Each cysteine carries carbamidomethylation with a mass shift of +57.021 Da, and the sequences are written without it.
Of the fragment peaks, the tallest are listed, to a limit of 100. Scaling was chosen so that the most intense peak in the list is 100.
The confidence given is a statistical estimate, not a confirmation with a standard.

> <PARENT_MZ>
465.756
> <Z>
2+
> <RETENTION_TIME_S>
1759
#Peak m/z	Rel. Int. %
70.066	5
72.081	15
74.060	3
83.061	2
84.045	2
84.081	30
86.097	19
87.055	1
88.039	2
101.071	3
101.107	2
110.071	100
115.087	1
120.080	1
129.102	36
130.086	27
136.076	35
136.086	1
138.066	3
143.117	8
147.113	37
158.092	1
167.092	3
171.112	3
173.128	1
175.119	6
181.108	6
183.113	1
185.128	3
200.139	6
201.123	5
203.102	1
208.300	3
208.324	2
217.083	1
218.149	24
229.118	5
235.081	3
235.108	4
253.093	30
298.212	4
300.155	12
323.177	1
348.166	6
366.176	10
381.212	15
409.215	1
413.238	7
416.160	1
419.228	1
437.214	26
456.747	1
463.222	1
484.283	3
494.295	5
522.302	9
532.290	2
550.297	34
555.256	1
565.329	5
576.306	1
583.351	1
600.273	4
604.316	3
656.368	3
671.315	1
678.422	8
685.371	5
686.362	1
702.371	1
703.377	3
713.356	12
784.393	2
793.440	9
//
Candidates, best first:
#1 HDLALYAK (confidence 0.99)
Modified residues: none
Formula: C43H67N11O12
Theoretical neutral mass: 929.4971 Da
Share of listed intensity explained: 83%
Cleavages seen: 7 of 7
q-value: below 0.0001
Source protein: Short-chain dehydrogenase/reductase SDR (RAM_00525, A0A9R0NQ72)
Organism: Amycolatopsis mediterranei
Explained peaks:
imm H	110.071
y1	147.113
y1-H2O	129.102
imm Y	136.076
b5	550.297
b2	253.093
imm K-NH3	84.081
y1-NH3	130.086
b4	437.214
y2	218.149
imm L/I	86.097
y3	381.212
int(DLA)	300.155
b6	713.356
b3	366.176
y7	793.440
a5	522.302
y6	678.422
int(DLAL)	413.238
y2-H2O	200.139
b3-H2O	348.166
y4	494.295
int(DL)	229.118
y5	565.329
y2-NH3	201.123
int(YA)	235.108
int(LAL)	298.212
b2-H2O	235.081
int(LA)	185.128
imm K	101.107
b7	784.393
b5-H2O	532.290
imm D	88.039
int(ALYA)	419.228
p-H2O(2+)	456.747

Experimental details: Sample source (organism): Amycolatopsis mediterranei S699. The protein sample was treated with trypsin for digestion. The experiment used Q Exactive as its mass spectrometer.